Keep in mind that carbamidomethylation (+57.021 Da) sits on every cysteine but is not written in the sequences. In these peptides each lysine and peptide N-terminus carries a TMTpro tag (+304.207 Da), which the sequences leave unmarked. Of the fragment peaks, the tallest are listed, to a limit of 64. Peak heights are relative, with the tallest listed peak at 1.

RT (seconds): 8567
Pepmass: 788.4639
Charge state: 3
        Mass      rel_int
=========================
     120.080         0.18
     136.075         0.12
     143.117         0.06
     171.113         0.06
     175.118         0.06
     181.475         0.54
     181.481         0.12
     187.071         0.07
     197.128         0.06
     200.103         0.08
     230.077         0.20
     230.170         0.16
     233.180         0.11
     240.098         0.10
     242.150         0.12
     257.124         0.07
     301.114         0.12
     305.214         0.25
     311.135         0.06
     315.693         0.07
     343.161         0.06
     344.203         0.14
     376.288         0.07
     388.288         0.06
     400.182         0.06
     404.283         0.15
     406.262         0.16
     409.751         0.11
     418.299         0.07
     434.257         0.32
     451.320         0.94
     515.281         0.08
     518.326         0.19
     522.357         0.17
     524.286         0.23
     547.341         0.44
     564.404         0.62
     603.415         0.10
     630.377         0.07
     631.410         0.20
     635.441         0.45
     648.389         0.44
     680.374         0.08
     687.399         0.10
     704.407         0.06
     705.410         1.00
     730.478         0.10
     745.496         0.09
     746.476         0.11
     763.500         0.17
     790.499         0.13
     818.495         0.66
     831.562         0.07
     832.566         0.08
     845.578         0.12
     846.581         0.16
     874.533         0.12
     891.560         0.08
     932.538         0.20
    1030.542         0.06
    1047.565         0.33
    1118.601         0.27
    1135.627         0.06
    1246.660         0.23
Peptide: EITGINDAQILQQALK
Confidence: 0.99
Runners-up: none in contention
PTMs: only the fixed ones; Elemental formula: C92[13C]14H181N23[15N]4O32; Explained intensity: 67%; Cleavages seen: 14 of 15; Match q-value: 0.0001; Taxon: Mus musculus; Order taken from the database: none
Labelled peaks: 451.32 [y(1)], 564.40 [y(2)], 635.44 [y(3)], 763.50 [y(4)], 891.56 [y(5)], 434.26 [b(1)], 547.34 [b(2)], 648.39 [b(3)], 705.41 [b(4)], 818.50 [b(5)], 932.54 [b(6)], 1047.57 [b(7)], 1118.60 [b(8)], 1246.66 [b(9)], 746.48 [y(4)-NH3], 874.53 [y(5)-NH3], 630.38 [b(3)-H2O], 687.40 [b(4)-H2O], 1030.54 [b(7)-NH3], 406.26 [a(1)], 790.50 [a(5)], 143.12 [int GI-CO], 171.11 [int GI], 187.07 [int DA], 200.10 [int AQ], 230.08 [int ND], 242.15 [int QI], 257.12 [int QQ], 301.11 [int NDA], 343.16 [int IND], 400.18 [int GIND], 305.21 [intact tag]

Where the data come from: Species in the dataset: Homo sapiens and Mus musculus. Protease for the digest: trypsin. Instrument: Orbitrap Eclipse (fragmentation by HCD).